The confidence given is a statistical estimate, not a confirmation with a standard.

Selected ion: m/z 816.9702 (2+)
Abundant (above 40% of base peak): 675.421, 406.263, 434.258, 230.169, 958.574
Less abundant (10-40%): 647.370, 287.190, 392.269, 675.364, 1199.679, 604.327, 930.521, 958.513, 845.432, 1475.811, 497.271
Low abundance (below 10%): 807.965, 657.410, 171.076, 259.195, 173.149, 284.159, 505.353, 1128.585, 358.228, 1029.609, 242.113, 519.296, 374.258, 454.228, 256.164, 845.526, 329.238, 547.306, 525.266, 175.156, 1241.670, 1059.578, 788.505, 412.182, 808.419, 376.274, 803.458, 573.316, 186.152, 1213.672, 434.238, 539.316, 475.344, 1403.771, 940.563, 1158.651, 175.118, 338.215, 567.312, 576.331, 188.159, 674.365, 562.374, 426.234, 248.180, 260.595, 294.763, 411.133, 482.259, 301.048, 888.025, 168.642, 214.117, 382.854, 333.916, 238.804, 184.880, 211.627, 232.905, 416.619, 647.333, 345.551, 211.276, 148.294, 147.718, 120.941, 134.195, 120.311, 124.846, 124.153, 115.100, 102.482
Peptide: no reliable match

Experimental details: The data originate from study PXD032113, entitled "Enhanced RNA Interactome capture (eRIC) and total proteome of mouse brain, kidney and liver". Origin (species): Mus musculus. Recorded for this sample: strain: C57BL/6J; genotype: wild type. The protease used was trypsin. Instrument used: Orbitrap Fusion Lumos.